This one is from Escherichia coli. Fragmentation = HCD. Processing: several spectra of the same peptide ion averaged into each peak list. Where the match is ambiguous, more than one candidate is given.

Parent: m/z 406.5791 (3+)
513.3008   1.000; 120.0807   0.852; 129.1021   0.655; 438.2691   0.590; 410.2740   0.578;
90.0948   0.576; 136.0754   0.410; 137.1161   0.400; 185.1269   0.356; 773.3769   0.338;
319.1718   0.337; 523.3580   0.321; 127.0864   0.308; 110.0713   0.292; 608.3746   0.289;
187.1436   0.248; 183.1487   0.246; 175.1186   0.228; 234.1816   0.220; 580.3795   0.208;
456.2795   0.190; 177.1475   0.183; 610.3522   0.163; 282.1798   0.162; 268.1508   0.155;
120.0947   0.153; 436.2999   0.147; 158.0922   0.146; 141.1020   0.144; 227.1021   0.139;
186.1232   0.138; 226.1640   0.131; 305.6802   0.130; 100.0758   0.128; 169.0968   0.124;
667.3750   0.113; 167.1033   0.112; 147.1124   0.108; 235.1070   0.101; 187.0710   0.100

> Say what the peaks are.
185.13 (y1), 305.68 (y6^2), 410.27 (a4), 438.27 (b4), 456.28 (y4), 513.30 (y5), 580.38 (a6), 608.37 (b6), 610.35 (y6), 667.38 (y7)

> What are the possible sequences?
R(+10)ISALGPGGLTR(+10)
Match probability: 0.99

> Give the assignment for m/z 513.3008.
At m/z 513.3008: y5, corresponding to the last 5 residues (GGLTR), charge 1+.

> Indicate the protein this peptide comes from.
DNA-directed RNA polymerase subunit beta (rpoB, P0A8V2), residues 529 to 540.